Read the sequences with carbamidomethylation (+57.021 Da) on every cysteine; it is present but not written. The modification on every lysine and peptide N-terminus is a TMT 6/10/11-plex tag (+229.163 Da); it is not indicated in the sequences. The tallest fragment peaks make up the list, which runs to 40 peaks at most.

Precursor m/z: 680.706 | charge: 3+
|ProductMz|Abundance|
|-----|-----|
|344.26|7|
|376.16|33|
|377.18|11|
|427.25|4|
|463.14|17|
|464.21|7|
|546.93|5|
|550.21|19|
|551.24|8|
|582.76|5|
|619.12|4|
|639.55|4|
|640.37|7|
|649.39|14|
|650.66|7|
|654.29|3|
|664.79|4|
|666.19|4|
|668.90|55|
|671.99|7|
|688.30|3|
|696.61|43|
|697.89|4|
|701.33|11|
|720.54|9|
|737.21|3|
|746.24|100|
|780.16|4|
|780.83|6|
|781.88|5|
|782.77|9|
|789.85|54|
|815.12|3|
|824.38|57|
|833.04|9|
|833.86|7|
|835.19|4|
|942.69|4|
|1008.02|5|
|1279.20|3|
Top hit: VNSSAFQEADIVSSK (90%)
Modified residues: only the fixed ones
Chemical formula: C83[13C]8H148N20[15N]2O30
Bonds covered: 7 of 14
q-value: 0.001
Measured neutral mass: 2039.096 Da
Annotation: 376.16 [y1]; 377.18 [y1 isotope]; 463.14 [y2]; 464.21 [y2 isotope]; 546.93 [b8++]; 550.21 [y3]; 551.24 [y3 isotope]; 649.39 [y4]; 688.30 [b5]; 696.61 [b11++]; 746.24 [b12++]; 789.85 [b13++]; 833.04 [b14++]; 835.19 [b6]

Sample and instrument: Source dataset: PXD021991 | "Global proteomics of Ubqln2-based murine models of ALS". Organisms in this study: Homo sapiens and Mus musculus. The study asks how loss or mutation of the proteasome shuttle UBQLN2, linked to familial ALS/FTD, changes the proteome of mouse neural tissue. This dataset is one TMT10-plex of hippocampus from Ubqln2 knockout and wild-type littermate male mice. It was split into 12 high-pH reversed-phase fractions, each analysed by SPS-MS3. Sample conditions: material: hippocampus; tmt channels: Ubqln2 knockout and wild type littermates mixed; method: TMT10-plex SPS-MS3, Orbitrap Fusion; fraction: 5. The proteins had been digested by trypsin. The technique used to fragment the peptides was CID. The fragment scans are low resolution (about ±0.5 m/z).